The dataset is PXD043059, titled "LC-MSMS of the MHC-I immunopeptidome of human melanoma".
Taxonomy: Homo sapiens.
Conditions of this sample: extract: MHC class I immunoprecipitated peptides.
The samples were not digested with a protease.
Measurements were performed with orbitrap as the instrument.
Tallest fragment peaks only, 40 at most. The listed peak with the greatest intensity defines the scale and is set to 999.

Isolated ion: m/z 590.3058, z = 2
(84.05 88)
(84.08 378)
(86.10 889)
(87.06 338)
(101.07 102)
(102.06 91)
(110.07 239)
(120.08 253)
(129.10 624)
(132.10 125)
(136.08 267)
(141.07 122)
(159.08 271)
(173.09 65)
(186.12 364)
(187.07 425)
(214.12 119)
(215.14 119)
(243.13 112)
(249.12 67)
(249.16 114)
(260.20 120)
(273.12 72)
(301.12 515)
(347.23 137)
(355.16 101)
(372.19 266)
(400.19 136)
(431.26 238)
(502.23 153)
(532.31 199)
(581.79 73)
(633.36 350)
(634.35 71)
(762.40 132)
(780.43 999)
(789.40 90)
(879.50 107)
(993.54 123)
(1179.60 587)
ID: GENVFTGQSKI, probability 99%
Mods: none; Theoretical neutral mass: 1178.5932 Da; Bond coverage: 8 of 10; From protein: N-lysine methyltransferase KMT5A (KMT5A, Q9NQR1); Protein positions: 85-95; Protein's organism: Homo sapiens
Interpreted peaks: {"132.10": "y1 +I", "260.20": "y2 +K", "347.23": "y3 +S", "532.31": "y5 +GQ", "633.36": "y6 +T", "780.43": "y7 +F", "879.50": "y8 +V", "993.54": "y9 +N", "187.07": "b2 +GE", "301.12": "b3 +N", "400.19": "b4 +V", "159.08": "a2", "273.12": "a3", "372.19": "a4", "581.79": "precursor-NH3++", "1179.60": "precursor", "186.12": "int. NV-CO", "214.12": "int. NV", "249.12": "int. FT", "84.05": "immonium E-H2O", "84.08": "immonium K-NH3", "86.10": "immonium L/I", "87.06": "immonium N", "101.07": "immonium Q", "102.06": "immonium E", "120.08": "immonium F"}